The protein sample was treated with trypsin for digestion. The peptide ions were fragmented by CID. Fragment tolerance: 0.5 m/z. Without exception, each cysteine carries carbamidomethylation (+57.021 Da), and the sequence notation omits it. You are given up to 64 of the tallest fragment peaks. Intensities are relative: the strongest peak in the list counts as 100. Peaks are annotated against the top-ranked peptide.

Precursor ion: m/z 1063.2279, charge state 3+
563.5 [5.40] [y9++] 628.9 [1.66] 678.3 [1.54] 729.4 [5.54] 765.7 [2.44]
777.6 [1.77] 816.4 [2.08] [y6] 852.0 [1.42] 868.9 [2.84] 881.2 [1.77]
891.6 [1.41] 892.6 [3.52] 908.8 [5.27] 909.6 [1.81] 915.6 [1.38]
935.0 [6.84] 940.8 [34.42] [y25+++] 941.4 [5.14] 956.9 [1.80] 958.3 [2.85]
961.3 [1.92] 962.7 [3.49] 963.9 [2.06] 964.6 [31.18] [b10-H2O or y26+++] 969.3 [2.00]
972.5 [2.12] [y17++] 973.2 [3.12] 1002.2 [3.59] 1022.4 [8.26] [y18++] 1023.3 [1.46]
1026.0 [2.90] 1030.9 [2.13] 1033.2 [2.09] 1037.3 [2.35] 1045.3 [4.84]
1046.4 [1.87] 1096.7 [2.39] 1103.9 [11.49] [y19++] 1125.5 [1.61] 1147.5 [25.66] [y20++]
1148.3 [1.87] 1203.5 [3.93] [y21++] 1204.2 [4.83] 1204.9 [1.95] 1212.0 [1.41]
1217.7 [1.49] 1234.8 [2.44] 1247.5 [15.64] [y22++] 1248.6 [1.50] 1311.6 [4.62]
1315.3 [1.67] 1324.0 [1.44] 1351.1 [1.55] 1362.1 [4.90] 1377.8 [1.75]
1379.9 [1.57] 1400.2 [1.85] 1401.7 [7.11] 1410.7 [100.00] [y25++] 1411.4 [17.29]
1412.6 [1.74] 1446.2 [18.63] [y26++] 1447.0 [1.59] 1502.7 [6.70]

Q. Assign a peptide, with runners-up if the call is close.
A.
1. LAIAPTQSISYVQNATSSVMPIVDQIERR (0.99)

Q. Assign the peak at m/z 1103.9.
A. mz=1103.9; ion=y19++; description=the last 19 residues (YVQNATSSVMPIVDQIERR), charge 2+